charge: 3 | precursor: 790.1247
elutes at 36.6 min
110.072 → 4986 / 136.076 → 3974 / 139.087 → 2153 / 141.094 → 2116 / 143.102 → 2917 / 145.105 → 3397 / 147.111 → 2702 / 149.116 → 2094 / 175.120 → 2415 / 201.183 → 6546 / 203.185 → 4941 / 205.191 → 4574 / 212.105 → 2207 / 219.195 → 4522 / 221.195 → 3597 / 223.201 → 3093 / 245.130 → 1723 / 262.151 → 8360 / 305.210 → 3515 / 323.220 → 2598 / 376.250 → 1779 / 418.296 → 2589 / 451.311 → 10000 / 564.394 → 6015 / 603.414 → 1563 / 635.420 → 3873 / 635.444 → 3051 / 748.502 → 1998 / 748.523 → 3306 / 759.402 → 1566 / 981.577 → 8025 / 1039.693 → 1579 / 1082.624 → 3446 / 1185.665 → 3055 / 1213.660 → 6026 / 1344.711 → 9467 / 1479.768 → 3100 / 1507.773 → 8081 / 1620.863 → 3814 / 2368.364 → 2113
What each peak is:
imm(Y) 136.076
cleaved tag 305.210
y1 451.311
y2 564.394
y3 635.444
y4 748.523
b3 981.577
b4 1082.624
a5 1185.665
b5 1213.660
b6 1344.711
a7 1479.768
b7 1507.773
b8 1620.863
prec 2368.364
Best candidate: [iTRAQ8plex]-K[iTRAQ8plex]EDTMMYLLALK[iTRAQ8plex]
Chance of being right: 99%
Modifications: an iTRAQ 8-plex tag on the N-terminus, an iTRAQ 8-plex tag on K1 and an iTRAQ 8-plex tag on K12 | Molecular formula: C86[13C]21H182N23[15N]3O28S2 | Calculated mass: 2367.3674 Da | Error: -6.4 ppm | Bond coverage: 9 of 11 | From protein: Microsomal triglyceride transfer protein large subunit (MTTP, A0ABI7ZNJ9) | Protein positions: 467-478 | Neutral mass: 2367.352 Da

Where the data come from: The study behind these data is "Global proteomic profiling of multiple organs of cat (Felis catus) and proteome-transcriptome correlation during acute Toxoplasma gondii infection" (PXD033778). Sampled organism(s): Felis catus. Experimental condition: time: 7 days post-infection. Digestion of the proteins employed trypsin. Instrument: TripleTOF 5600.